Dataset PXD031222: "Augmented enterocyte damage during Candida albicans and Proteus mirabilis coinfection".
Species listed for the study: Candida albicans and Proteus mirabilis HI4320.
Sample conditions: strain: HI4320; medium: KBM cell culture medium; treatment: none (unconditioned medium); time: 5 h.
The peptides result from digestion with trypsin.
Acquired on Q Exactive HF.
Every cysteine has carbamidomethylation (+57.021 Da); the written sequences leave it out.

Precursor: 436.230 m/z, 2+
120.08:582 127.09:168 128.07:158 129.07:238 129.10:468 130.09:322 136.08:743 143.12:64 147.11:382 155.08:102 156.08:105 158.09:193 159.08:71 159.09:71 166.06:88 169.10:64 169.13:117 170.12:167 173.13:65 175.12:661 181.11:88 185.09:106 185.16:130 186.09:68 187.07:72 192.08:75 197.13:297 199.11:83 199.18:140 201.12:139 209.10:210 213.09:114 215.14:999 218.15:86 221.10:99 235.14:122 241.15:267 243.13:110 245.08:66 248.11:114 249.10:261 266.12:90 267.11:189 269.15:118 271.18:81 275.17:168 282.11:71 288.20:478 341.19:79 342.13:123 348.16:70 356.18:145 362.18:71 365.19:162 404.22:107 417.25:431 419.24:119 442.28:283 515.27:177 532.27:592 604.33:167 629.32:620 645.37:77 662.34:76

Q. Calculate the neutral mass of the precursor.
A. Multiplying (m/z − 1.00728) by 2 gives a neutral mass of 870.445 Da.

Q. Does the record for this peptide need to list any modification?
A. No, none to report.

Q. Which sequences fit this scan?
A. EIPDELR (confident, 99%)

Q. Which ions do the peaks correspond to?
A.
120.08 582 none
127.09 168 none
128.07 158 none
129.07 238 none
129.10 468 none
130.09 322 none
136.08 743 none
143.12 64 none
147.11 382 none
155.08 102 none
156.08 105 none
158.09 193 y1-NH3
159.08 71 none
159.09 71 none
166.06 88 none
169.10 64 none
169.13 117 none
170.12 167 none
173.13 65 none
175.12 661 y1
181.11 88 none
185.09 106 none
185.16 130 none
186.09 68 none
187.07 72 none
192.08 75 none
197.13 297 none
199.11 83 none
199.18 140 none
201.12 139 none
209.10 210 none
213.09 114 none
215.14 999 a2
218.15 86 none
221.10 99 none
235.14 122 none
241.15 267 none
243.13 110 b2
245.08 66 none
248.11 114 none
249.10 261 none
266.12 90 none
267.11 189 none
269.15 118 none
271.18 81 y2-NH3
275.17 168 none
282.11 71 none
288.20 478 y2
341.19 79 none
342.13 123 int PDE
348.16 70 none
356.18 145 none
362.18 71 none
365.19 162 none
404.22 107 none
417.25 431 y3
419.24 119 none
442.28 283 none
515.27 177 none
532.27 592 y4
604.33 167 none
629.32 620 y5
645.37 77 none
662.34 76 none

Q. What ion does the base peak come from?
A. mz=215.14; ion=a2; description=the first 2 residues (EI), charge 1+, minus CO